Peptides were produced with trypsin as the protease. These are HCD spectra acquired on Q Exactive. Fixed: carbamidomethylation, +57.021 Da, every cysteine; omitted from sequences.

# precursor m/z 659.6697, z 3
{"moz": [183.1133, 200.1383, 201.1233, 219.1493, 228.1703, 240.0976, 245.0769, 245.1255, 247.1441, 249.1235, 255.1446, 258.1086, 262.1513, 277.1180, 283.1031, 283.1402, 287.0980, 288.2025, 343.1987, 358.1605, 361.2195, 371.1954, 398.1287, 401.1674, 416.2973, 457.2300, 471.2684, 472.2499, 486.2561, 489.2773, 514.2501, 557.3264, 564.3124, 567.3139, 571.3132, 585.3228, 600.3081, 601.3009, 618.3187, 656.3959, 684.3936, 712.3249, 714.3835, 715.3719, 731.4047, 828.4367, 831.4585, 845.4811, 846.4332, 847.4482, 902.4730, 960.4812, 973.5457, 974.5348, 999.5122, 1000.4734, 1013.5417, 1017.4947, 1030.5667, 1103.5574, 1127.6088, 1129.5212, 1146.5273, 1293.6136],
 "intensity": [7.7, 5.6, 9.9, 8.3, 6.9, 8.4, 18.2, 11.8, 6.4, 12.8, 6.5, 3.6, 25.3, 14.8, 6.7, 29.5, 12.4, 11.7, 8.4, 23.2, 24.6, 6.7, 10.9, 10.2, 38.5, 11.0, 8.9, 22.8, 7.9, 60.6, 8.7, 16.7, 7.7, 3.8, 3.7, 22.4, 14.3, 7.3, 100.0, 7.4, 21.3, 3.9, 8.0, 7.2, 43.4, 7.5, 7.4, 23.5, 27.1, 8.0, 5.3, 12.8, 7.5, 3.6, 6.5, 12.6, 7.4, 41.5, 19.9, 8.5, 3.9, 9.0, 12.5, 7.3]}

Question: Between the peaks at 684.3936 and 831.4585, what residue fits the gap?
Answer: Observed difference: 147.0649. Matching residue: phenylalanine (F). Residue mass: 147.0684.

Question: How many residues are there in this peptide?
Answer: Residue count: 17.

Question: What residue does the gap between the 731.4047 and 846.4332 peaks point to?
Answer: Gap of 115.0285 observed, consistent with residue mass 115.0269 for aspartate (D).

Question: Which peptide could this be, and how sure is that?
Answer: VKDEIVFEGNDLEQVSR
Probability: 99%

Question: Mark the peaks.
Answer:
  262.1513 y2
  361.2195 y3
  489.2773 y4
  618.3187 y5
  731.4047 y6
  846.4332 y7
  960.4812 y8
  1017.4947 y9
  1146.5273 y10
  1293.6136 y11
  228.1703 b2
  343.1987 b3
  585.3228 b5
  684.3936 b6
  831.4585 b7
  245.1255 y2-NH3
  471.2684 y4-H2O
  472.2499 y4-NH3
  600.3081 y5-H2O
  601.3009 y5-NH3
  714.3835 y6-NH3
  1000.4734 y9-NH3
  1129.5212 y10-NH3
  567.3139 b5-H2O
  999.5122 b9-H2O
  557.3264 a5
  656.3959 a6
  219.1493 internal-VF-CO
  240.0976 internal-EQ-H2O
  245.0769 internal-DE
  247.1441 internal-VF
  249.1235 internal-FE-CO
  258.1086 internal-EQ
  277.1180 internal-FE
  287.0980 internal-GND
  358.1605 internal-DEI
  371.1954 internal-LEQ
  457.2300 internal-DEIV
  486.2561 internal-KDEI

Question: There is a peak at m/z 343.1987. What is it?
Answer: The peak at m/z 343.1987 belongs to b3, i.e. the first 3 residues (VKD), charge 1+.

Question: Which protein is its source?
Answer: Putative 60S ribosomal protein L9 (LMXM_21_1050, E9AV89), residues 139 to 155.

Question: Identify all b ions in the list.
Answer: b2, b3, b5, b6 and b7.